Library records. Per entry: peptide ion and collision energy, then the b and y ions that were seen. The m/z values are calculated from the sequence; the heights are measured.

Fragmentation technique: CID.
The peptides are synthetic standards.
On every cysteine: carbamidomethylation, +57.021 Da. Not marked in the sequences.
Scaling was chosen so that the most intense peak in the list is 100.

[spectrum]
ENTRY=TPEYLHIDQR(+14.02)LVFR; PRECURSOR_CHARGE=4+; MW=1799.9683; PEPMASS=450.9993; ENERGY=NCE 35
              m/z    Intensität (%)         Zuordnung
          199.108               4.0                b2
          354.214               2.0              y8^3
          371.182               6.0              b6^2
          399.900               4.0              y9^3
          416.761              81.0              y6^2
          421.256               2.0                y3
          423.219               1.0             b10^3
          427.724               2.0              b7^2
          437.595               4.0             y10^3
          474.275               8.0              y7^2
          485.237              59.0              b8^2
          491.949              10.0             y11^3
          530.817               9.0              y8^2
          534.963              36.0             y12^3
          567.314             100.0             y13^3
          599.346               6.0              y9^2
          604.298               1.0                b5
          655.888               2.0             y10^2
          737.420               4.0             y11^2
          741.357               2.0                b6

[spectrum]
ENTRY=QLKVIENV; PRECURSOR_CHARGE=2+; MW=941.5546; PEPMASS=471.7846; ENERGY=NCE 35
              m/z    Intensität (%)         Zuordnung
          232.129              84.1                y2
          242.150              22.2                b2
          356.224               7.9              b6^2
          361.172              69.8                y3
          370.245               7.9                b3
          407.755               3.2              y7^2
          413.245             100.0              b7^2
          573.324              14.3                y5
          582.397              39.7                b5
          701.419              52.4                y6
          711.440              61.9                b6
          814.503               3.2                y7
          825.483              27.0                b7

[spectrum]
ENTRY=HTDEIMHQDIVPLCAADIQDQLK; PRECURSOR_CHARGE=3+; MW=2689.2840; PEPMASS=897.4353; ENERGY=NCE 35
              m/z    Intensität (%)         Zuordnung
          354.141               3.0                b3
          372.716               2.0              y6^2
          388.255               3.0                y3
          432.687               2.0              b7^2
          483.183               2.0                b4
          496.716               6.0              b8^2
          503.282               6.0                y4
          554.230              42.0              b9^2
          581.282               6.0             y10^2
          596.267              17.0                b5
          610.772              66.0             b10^2
          631.341               8.0                y5
          637.824              18.0             y11^2
          660.306              62.0             b11^2
          686.350              80.0             y12^2
          708.832               7.0             b12^2
          727.308               7.0                b6
          735.885              15.0             y13^2
          744.425              11.0                y6
          765.375              16.0             b13^2
          792.427               6.0             y14^2
          845.390              19.0             b14^2
          849.940               3.0             y15^2
          859.452              21.0                y7
          864.367               5.0                b7
          880.908              36.0             b15^2
          913.969               1.0             y16^2
          916.427              12.0             b16^2
          930.489              24.0                y8
          973.940              15.0             b17^2
          982.499               8.0             y17^2
          992.425               2.0                b8
         1001.526              21.0                y9
         1030.482              12.0             b18^2
         1048.019               4.0             y18^2
         1094.512              11.0             b19^2
         1104.561               4.0             y19^2
         1107.452               6.0                b9
         1152.025               4.0             b20^2
         1161.557              25.0               y10
         1169.083               2.0             y20^2
         1216.054               2.0             b21^2
         1220.536              11.0               b10
         1226.596               9.0             y21^2
         1272.597              12.0             b22^2
         1274.641               7.0               y11
         1277.120               4.0             y22^2
         1319.605              73.0               b11
         1371.694             100.0               y12
         1470.762               7.0               y13
         1529.742               1.0               b13
         1583.846               2.0               y14

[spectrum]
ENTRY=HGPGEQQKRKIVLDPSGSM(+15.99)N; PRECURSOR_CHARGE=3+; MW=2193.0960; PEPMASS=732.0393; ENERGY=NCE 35
              m/z    Intensität (%)         Zuordnung
          608.234              30.0                y6
          630.352               2.0             b11^2
          666.851               3.0             y12^2
          679.886               3.0             b12^2
          723.261               2.0                y7
          736.428               1.0             b13^2
          793.942             100.0             b14^2
          794.927              14.0             y14^2
          885.984               4.0             b16^2
          914.495               5.0             b17^2
          958.011               5.0             b18^2
         1000.515              11.0             y18^2
         1029.026               8.0             y19^2
         1031.529               2.0             b19^2

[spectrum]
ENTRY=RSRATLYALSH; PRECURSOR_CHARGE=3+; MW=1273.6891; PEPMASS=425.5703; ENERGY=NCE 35
              m/z    Intensität (%)         Zuordnung
          156.077              24.0                y1
          200.624               2.0              b3^2
          243.109               8.0                y2
          244.140               1.0                b2
          286.667               1.0              b5^2
          343.209               2.0              b6^2
          356.193               2.0                y3
          400.242               2.0                b3
          438.235               1.0              y8^2
          460.259              32.0              b8^2
          471.279               1.0                b4
          516.285               4.0              y9^2
          516.801              90.0              b9^2
          560.317             100.0             b10^2
          572.326               2.0                b5
          590.293               4.0                y5
          919.511               1.0                b8

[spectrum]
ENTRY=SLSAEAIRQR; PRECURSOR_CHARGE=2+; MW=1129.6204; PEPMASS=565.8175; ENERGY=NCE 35
              m/z    Intensität (%)         Zuordnung
          175.119              35.5                y1
          201.123              38.7                b2
          288.155              25.8                b3
          303.178              45.2                y2
          322.204             100.0              y5^2
          359.193              16.1                b4
          386.725               9.7              y6^2
          414.732               3.2              b8^2
          422.243              29.0              y7^2
          459.279              22.6                y3
          465.759              77.4              y8^2
          478.762               3.2              b9^2
          488.235              12.9                b5
          522.301              25.8              y9^2
          559.272              19.4                b6
          572.363               6.5                y4
          643.400              38.7                y5
          772.442               9.7                y6
          828.457              48.4                b8
          843.480               9.7                y7
          930.512              19.4                y8
          956.516              58.1                b9

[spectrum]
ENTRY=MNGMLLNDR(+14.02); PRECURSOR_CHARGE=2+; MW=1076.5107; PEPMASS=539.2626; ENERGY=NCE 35
              m/z    Intensität (%)         Zuordnung
          189.135               5.0                y1
          246.091              15.0                b2
          303.112              18.0                b3
          304.162               8.0                y2
          388.210               3.0              y6^2
          416.721              13.0              y7^2
          418.204              50.0                y3
          434.153              16.0                b4
          473.742              14.0              y8^2
          531.289             100.0                y4
          547.237               4.0                b5
          644.373              80.0                y5
          660.321              10.0                b6
          774.364               2.0                b7
          775.413              15.0                y6
          832.435              58.0                y7
          889.391               5.0                b8
          946.477              10.0                y8

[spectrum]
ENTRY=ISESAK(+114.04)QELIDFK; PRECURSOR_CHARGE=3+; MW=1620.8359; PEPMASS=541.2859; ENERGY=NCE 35
              m/z    Intensität (%)         Zuordnung
          201.123              20.0                b2
          261.650               5.0              y4^2
          294.181              40.0                y2
          318.192               2.0              y5^2
          330.166               4.0                b3
          365.690               4.0              b6^2
          382.713              10.0              y6^2
          409.208              23.0                y3
          417.198               6.0                b4
          429.719               9.0              b7^2
          446.742              14.0              y7^2
          488.235              11.0                b5
          494.241              13.0              b8^2
          522.292             100.0                y4
          550.783               7.0              b9^2
          567.811              21.0              y8^2
          603.330               8.0              y9^2
          607.325              15.0             b10^2
          635.376              24.0                y5
          646.846              29.0             y10^2
          664.838              34.0             b11^2
          711.367              57.0             y11^2
          730.373              17.0                b6
          738.372               9.0             b12^2
          754.883              95.0             y12^2
          764.419              18.0                y6
          858.432               5.0                b7
          892.477               8.0                y7
          987.474               3.0                b8
         1100.558               2.0                b9